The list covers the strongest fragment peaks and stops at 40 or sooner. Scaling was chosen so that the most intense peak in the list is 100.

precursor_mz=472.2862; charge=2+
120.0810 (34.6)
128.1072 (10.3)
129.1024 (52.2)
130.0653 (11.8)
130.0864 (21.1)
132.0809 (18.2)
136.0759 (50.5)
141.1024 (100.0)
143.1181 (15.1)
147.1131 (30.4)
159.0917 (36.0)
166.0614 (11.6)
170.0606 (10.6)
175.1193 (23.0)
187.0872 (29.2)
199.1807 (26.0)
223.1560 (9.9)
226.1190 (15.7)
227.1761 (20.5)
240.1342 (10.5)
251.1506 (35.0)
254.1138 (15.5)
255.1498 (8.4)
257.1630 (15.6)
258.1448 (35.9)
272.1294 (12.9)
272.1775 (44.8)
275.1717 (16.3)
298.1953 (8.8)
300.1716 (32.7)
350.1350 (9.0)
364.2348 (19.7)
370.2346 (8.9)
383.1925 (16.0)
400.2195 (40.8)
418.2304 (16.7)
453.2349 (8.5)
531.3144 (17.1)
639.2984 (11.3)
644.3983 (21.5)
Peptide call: LWLIE(me)QK (90%)
Elemental formula: C46H74N10O11
Calculated mass: 942.5539 Da
Bond coverage: 5 of 6
Taxon: Treponema denticola
Observed mass: 942.558 Da
Order not fixed by the main ion series: L1-W2
Assignments: {"129.1024": "y1-H2O", "272.1775": "a2", "400.2195": "y3-H2O", "159.0917": "W immonium", "258.1448": "y2-NH3", "300.1716": "b2", "147.1131": "y1", "644.3983": "y5", "130.0864": "y1-NH3", "531.3144": "y4", "418.2304": "y3", "275.1717": "y2", "257.1630": "y2-H2O", "370.2346": "int. LIE(me)"}

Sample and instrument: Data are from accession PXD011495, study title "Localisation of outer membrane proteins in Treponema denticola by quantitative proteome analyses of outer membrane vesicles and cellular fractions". The sample was sourced from Treponema denticola ATCC 35405. The sample: strain: ATCC 35405. The protein sample was treated with trypsin for digestion. Fragment spectra were generated by HCD and measured on Q Exactive.